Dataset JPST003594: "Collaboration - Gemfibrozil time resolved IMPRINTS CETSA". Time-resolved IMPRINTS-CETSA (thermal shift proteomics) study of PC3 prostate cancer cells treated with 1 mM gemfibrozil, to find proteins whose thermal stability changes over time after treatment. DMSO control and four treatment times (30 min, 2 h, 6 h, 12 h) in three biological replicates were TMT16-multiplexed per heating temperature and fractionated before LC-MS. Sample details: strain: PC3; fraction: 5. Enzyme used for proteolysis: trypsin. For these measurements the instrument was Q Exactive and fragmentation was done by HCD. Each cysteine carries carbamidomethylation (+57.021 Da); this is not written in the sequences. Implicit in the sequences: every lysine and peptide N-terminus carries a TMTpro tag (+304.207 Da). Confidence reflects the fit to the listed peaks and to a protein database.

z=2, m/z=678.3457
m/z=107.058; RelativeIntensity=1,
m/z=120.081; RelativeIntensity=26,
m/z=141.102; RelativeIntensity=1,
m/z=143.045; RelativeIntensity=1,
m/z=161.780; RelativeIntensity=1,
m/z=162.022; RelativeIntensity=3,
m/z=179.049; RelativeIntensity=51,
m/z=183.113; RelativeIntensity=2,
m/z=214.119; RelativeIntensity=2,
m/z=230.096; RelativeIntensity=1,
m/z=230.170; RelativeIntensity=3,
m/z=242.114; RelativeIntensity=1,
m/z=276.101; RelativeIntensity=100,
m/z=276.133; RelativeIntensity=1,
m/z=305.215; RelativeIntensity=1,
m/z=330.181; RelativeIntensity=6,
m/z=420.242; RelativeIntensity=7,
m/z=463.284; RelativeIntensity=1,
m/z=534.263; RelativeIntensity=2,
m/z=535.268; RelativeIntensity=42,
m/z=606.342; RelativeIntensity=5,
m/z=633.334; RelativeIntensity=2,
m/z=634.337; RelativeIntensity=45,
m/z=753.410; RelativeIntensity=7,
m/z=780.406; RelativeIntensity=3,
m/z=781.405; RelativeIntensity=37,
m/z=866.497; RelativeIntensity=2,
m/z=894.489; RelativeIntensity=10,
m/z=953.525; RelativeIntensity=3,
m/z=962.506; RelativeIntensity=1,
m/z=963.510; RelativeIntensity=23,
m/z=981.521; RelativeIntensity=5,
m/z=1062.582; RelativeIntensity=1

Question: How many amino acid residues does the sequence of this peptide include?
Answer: 9 amino acid residues.

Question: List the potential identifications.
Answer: DDVFLSVPC
Estimated probability: 99%

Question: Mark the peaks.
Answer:
120.081	imm F
179.049	y1
276.101	y2
305.215	intact tag
420.242	b1
535.268	b2
606.342	a3
634.337	b3
753.410	a4
781.405	b4
866.497	a5
894.489	b5
953.525	a6
963.510	b6-H2O
981.521	b6
1062.582	b7-H2O

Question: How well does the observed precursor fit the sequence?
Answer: Theory gives m/z 678.3454; the error is then +0.4 ppm.